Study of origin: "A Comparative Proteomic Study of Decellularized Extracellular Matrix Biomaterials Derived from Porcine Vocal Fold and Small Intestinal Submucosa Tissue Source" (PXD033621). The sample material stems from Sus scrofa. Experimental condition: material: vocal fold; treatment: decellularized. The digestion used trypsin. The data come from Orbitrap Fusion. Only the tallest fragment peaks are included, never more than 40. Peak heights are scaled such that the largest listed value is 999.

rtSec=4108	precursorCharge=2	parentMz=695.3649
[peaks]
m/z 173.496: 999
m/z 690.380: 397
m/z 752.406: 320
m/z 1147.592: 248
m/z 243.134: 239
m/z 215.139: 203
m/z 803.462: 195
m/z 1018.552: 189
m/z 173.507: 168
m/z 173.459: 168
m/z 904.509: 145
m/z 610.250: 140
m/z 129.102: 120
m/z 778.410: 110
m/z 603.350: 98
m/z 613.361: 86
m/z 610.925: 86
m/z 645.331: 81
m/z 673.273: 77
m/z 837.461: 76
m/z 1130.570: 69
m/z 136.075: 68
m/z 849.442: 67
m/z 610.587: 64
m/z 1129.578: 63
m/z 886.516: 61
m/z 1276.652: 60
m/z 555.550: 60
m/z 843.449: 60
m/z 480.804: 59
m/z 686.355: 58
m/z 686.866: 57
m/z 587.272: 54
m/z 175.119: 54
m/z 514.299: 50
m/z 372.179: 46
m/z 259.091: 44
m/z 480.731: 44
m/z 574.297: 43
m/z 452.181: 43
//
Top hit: IEENTLSSDLLR (almost certain)
Mods: none; Theoretical neutral mass: 1388.7147 Da; Share of listed intensity explained: 43%; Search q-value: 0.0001; Residues the ladder does not order: S8-L11
Matched peaks: y1 = 175.12; a2 = 215.14; b2 = 243.13; int(EE) = 259.09; b3 = 372.18; y10^2 = 574.30; b5 = 587.27; y5 = 603.35; precursor-18^2 = 686.36; y6 = 690.38; y7 = 803.46; y8-18 = 886.52; y8 = 904.51; y9 = 1018.55; y10-18 = 1129.58; y10-17 = 1130.57; y10 = 1147.59; y11 = 1276.65